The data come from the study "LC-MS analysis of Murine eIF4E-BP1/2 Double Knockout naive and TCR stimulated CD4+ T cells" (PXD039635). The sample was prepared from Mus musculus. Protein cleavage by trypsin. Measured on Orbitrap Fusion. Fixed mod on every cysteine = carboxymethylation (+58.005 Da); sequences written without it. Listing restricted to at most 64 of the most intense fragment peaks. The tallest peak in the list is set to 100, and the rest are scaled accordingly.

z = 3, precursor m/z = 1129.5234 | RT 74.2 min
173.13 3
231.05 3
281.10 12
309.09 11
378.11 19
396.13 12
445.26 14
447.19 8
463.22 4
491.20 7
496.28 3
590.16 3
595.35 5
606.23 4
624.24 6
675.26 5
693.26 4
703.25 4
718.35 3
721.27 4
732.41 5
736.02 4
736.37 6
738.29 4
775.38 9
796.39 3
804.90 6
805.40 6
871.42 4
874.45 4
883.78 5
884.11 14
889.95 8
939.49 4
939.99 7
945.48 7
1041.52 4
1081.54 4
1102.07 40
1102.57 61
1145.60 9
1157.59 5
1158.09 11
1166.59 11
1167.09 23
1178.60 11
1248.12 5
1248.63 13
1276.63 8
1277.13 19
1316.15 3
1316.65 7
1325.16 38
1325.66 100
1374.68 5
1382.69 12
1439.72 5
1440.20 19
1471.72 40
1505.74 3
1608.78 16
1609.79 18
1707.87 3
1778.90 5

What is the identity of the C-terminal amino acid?
Residue: arginine (R).

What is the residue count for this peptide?
Residues: 33.

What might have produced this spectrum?
CFSIDNPGYEPEVVAVHPGGDTVAVGGTDGNVR (0.99)

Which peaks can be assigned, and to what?
- 281.10: a2
- 309.09: b2
- 378.11: b3-H2O
- 396.13: b3
- 445.26: y4
- 447.19: PGYE internal
- 491.20: b4-H2O
- 496.28: PEVVA internal
- 595.35: PEVVAV internal
- 606.23: b5-H2O
- 624.24: b5
- 718.35: y7
- 736.37: y16++
- 738.29: b6
- 775.38: y8
- 796.39: y17-NH3++
- 804.90: y17++
- 805.40: y17++ iso1
- 874.45: y9
- 889.95: y19++
- 939.49: y20++
- 939.99: y20++ iso1
- 945.48: y10
- 1102.07: y23++
- 1102.57: y23++ iso1
- 1145.60: y12
- 1157.59: y24-H2O++
- 1158.09: y24-NH3++
- 1166.59: y24++
- 1167.09: y24++ iso1
- 1248.12: y25++
- 1248.63: y25++ iso1
- 1276.63: y26++
- 1277.13: y26++ iso1
- 1316.15: y27-H2O++
- 1316.65: y27-NH3++
- 1325.16: y27++
- 1325.66: y27++ iso1
- 1374.68: y15
- 1471.72: y16
- 1608.78: y17
- 1609.79: y17 iso1
- 1707.87: y18
- 1778.90: y19

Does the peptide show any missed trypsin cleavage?
Zero missed sites.

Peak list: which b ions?
b2, b3, b5 and b6.

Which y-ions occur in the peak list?
y4, y7, y8, y9, y10, y12, y15, y16, y17, y18, y19, y20, y23, y24, y25, y26 and y27.

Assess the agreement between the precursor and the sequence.
m/z calculated: 1129.5246. Resulting error: -1.1 ppm.